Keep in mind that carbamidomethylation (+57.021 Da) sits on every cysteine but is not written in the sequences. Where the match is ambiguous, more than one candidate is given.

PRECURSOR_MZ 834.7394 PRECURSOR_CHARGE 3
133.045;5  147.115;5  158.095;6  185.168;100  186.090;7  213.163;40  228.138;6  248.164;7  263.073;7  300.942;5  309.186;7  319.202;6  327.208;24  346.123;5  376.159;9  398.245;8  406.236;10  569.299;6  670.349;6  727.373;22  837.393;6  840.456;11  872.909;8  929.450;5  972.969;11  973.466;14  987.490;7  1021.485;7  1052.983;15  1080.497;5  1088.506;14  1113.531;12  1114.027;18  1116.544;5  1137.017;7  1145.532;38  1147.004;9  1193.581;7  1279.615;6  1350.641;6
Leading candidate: VINACSIAGHEAYEM(+15.99)LGTYSATK - very strong
Modified residues: oxidation on M15 | Formula: C107H168N28O37S2 | Monoisotopic mass: 2501.1567 Da | Precursor error: +15.9 ppm | Share of listed intensity explained: 89%
Annotated peaks:
133.045;5(C(cam) immonium)  147.115;5(y1)  158.095;6(internal NA-CO)  185.168;100(a2)  186.090;7(internal NA)  213.163;40(b2)  228.138;6(internal IN)  248.164;7(y2)  263.073;7(?)  300.942;5(?)  309.186;7(?)  319.202;6(y3)  327.208;24(b3)  346.123;5(internal NAC)  376.159;9(?)  398.245;8(b4)  406.236;10(y4)  569.299;6(y5)  670.349;6(y6)  727.373;22(y7)  837.393;6(y15^2+)  840.456;11(y8)  872.909;8(y16^2+)  929.450;5(y17^2+)  972.969;11(y18^2+)  973.466;14(y18^2+ isotope)  987.490;7(y9)  1021.485;7(?)  1052.983;15(y19^2+)  1080.497;5(?)  1088.506;14(y20^2+)  1113.531;12(y21-CH4SO^2+)  1114.027;18(y21-CH4SO^2+ isotope)  1116.544;5(y10)  1137.017;7(y21-NH3^2+)  1145.532;38(y21^2+)  1147.004;9(?)  1193.581;7(?)  1279.615;6(y11)  1350.641;6(y12)

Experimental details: Experimental condition: material: bacterial cells; medium: meat simulation medium; time: exponential growth phase. Digestion of the proteins employed trypsin. Instrument used: Q Exactive HF-X. Fragmentation used: HCD.